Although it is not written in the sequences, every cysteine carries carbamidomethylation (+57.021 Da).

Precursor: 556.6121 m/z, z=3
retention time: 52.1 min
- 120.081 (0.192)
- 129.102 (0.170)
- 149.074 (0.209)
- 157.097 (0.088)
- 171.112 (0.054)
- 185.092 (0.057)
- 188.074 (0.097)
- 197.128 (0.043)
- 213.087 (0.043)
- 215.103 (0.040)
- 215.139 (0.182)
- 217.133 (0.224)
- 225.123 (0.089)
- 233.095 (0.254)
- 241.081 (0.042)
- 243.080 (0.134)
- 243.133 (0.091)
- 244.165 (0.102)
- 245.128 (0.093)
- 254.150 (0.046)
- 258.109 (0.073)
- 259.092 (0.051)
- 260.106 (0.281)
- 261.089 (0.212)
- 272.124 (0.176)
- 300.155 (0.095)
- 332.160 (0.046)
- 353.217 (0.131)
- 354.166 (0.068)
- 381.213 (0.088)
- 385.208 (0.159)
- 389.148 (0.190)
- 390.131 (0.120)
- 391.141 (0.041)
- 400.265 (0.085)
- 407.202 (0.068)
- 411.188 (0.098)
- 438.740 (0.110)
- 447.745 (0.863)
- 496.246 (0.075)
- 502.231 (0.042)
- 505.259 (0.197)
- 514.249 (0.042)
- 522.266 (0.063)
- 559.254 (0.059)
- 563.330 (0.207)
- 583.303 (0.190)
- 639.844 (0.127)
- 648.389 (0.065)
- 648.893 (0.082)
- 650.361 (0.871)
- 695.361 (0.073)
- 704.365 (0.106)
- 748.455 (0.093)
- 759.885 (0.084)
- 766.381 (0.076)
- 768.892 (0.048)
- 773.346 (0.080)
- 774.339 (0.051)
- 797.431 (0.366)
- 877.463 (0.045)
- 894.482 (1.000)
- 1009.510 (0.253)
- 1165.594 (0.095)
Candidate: MQELGVDPFSYRPK via the M+1 peak (confidence 90%)
Mods: none
Monoisotopic mass: 1665.8185 Da
Explained intensity: 78%
Source protein: Myogenic factor 6 (MYF6, P23409)
Residues: 157-170
Taxon: Homo sapiens
Neutral mass: 1666.814 Da (M+1 peak)
Order taken from the database: M1-Q2, P13-K14
Assignments:
- y2+, 244.165
- y3+, 400.265
- y4+, 563.330
- y5+, 650.361
- y6+, 797.431
- y7+, 894.482
- y7++, 447.745
- y8+, 1009.510
- y8++, 505.259
- y10+, 1165.594
- y10++, 583.303
- y11++, 639.844
- y12++, 704.365
- b2+, 260.106
- b3+, 389.148
- b4+, 502.231
- b5+, 559.254
- b7+, 773.346
- y1-H2O+, 129.102
- y7-NH3+, 877.463
- y7-H2O++, 438.740
- y12-H2O++, 695.361
- y13-NH3++, 759.885
- b2-NH3+, 243.080
- int. GV, 157.097
- int. LG, 171.112
- int. DP-CO, 185.092
- int. DP, 213.087
- int. VD, 215.103
- int. EL-CO, 215.139
- int. PF-CO, 217.133
- int. EL-H2O, 225.123
- int. EL, 243.133
- int. PF, 245.128
- int. QE, 258.109
- int. GVD, 272.124
- int. ELG, 300.155
- int. PFS, 332.160
- int. LGVD, 385.208
- int. SYR, 407.202
- imm(F), 120.081

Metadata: Organism: Homo sapiens. The protein sample was treated with trypsin for digestion. Peptide fragmentation: HCD.